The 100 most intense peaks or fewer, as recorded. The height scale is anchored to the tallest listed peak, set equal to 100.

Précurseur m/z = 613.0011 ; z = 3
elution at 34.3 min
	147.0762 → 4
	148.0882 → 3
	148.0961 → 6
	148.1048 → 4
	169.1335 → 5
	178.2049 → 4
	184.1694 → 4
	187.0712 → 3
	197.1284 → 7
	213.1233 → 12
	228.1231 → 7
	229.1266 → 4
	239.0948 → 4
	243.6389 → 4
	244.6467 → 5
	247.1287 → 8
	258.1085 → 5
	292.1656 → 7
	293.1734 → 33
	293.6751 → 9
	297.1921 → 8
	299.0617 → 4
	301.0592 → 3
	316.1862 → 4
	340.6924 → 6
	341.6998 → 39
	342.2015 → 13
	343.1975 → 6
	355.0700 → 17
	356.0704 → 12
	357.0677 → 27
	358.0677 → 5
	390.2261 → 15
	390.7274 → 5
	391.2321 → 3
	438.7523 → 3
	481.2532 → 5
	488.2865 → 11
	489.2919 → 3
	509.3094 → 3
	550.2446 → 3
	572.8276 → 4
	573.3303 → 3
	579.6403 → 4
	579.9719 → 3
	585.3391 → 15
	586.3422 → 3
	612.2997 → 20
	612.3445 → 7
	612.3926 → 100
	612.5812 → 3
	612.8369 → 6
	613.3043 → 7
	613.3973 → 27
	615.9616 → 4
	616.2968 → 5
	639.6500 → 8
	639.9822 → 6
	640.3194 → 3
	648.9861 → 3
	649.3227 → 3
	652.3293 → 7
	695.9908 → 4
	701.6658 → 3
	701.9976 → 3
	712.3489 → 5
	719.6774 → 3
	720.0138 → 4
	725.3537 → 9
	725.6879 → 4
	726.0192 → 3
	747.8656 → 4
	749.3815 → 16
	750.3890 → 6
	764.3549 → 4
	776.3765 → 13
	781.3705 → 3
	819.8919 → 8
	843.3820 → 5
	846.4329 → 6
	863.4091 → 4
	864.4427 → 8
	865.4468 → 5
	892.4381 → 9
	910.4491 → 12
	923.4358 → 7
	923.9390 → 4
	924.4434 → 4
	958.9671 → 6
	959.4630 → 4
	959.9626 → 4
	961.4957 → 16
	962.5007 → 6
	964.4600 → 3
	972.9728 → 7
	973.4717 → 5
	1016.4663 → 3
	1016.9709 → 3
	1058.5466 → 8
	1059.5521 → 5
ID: VPPPPPPPPPPEEPAKPP (prob. 98%)
Calculated monoisotopic mass: 1835.9822 Da
Backbone bonds with an ion: 8 of 17
Source protein: HMA domain-containing protein (LOC112282741, A0A2K1KK92)
Order taken from the database: V1-P2, P11-E13, P14-K16
Fragment annotation: [(169.13, "a_2"), (197.13, "b_2"), (213.12, "y_2"), (292.17, "int PPP"), (297.19, "int PAK"), (481.25, "y_9^2"), (488.29, "b_5"), (489.29, "b_5 isotope"), (509.31, "y_5"), (585.34, "b_6"), (586.34, "b_6 isotope"), (652.33, "int PEEPAK"), (749.38, "y_7-H2O"), (750.39, "y_7-H2O isotope"), (846.43, "y_8-H2O"), (864.44, "y_8"), (865.45, "y_8 isotope"), (961.50, "y_9"), (962.50, "y_9 isotope"), (1058.55, "y_10"), (1059.55, "y_10 isotope")]

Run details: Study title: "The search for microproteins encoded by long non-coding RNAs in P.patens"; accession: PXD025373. The specimen is from Physcomitrium patens. Sample details: material: gametophore; extract: endogenous peptides. Digestion enzyme: none used. The spectra come from Q Exactive HF, and fragmentation was by HCD.